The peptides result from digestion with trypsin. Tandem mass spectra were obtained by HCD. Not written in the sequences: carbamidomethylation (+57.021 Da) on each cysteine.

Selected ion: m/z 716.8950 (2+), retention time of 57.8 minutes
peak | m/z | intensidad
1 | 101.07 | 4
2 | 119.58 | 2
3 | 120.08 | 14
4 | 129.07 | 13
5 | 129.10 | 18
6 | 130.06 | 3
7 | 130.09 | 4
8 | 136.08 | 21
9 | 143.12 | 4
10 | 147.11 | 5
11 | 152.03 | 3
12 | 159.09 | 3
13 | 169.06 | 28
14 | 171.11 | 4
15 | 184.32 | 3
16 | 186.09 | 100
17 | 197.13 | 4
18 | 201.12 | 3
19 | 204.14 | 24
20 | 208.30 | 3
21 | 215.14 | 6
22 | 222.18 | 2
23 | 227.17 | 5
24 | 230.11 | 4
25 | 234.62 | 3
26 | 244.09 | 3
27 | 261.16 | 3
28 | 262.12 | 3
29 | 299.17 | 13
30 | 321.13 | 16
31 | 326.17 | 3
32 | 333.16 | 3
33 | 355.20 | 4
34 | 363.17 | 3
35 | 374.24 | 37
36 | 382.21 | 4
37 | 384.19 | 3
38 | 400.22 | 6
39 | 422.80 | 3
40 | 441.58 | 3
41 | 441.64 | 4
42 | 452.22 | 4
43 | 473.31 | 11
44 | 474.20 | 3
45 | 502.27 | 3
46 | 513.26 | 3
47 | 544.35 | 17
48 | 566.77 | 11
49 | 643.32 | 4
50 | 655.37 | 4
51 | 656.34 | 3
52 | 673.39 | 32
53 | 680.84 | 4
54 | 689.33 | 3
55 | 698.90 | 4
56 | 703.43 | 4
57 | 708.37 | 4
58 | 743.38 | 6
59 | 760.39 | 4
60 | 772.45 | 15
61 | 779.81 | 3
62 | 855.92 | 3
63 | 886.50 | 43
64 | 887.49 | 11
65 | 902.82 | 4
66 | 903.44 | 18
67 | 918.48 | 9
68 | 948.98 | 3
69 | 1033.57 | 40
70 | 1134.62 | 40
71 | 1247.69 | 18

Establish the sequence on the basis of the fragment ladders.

The precursor at m/z 716.8950, charge 2+, has a neutral mass of 1431.775 Da.

From a start of water plus a proton (19.018), the y ions read from the C-terminal end:
y1 147.11: +128.09 = K
y2 204.14: +57.03 = G
y4 374.24: +170.10 = possibly A + V, or G + L/I (order not shown)
y5 473.31: +99.07 = V
y6 544.35: +71.04 = A
y7 673.39: +129.04 = E
y8 772.45: +99.06 = V
y9 886.50: +114.05 = N
y10 1033.57: +147.07 = F
y11 1134.62: +101.05 = T
y12 1247.69: +113.07 = L/I
From the end of the y ladder to the whole peptide (MH+): 185.09 = possibly A + N, or G + Q (order not shown)

From a start of one proton (1.007), the b ions read from the N-terminal end:
b2 186.09: +185.08 = possibly A + N, or G + Q (order not shown)
b3 299.17: +113.08 = L/I
b4 400.22: +101.05 = T
b? 760.39: +360.17 = an unread stretch

What the steps support is [gap 185.08]LTFNVEAV[gap 170.10]GK; they leave the rest open. Each L may be isoleucine.

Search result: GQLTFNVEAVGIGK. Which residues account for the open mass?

GQ weighs 185.080, for the gap of 185.08.
GI weighs 170.106, for the gap of 170.10.
The whole peptide comes to 1431.772 Da, against 1431.775 measured.

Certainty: 99%
Peak annotations: 147.11 -> y1 +K; 204.14 -> y2 +G; 374.24 -> y4 +GI; 473.31 -> y5 +V; 544.35 -> y6 +A; 673.39 -> y7 +E; 772.45 -> y8 +V; 886.50 -> y9 +N; 1033.57 -> y10 +F; 1134.62 -> y11 +T; 1247.69 -> y12 +L; 186.09 -> b2 +GQ; 299.17 -> b3 +L; 400.22 -> b4 +T; 760.39 -> b7 +FNV; 129.10 -> y1-H2O; 130.09 -> y1-NH3; 655.37 -> y7-H2O; 169.06 -> b2-NH3; 382.21 -> b4-H2O; 643.32 -> b6-H2O; 743.38 -> b7-NH3; 708.37 -> prec-NH3++; 143.12 -> internal AV-CO; 171.11 -> internal AV; 197.13 -> internal LT-H2O; 215.14 -> internal LT; 262.12 -> internal FN; 363.17 -> internal TFN; 101.07 -> Q immonium; 120.08 -> F immonium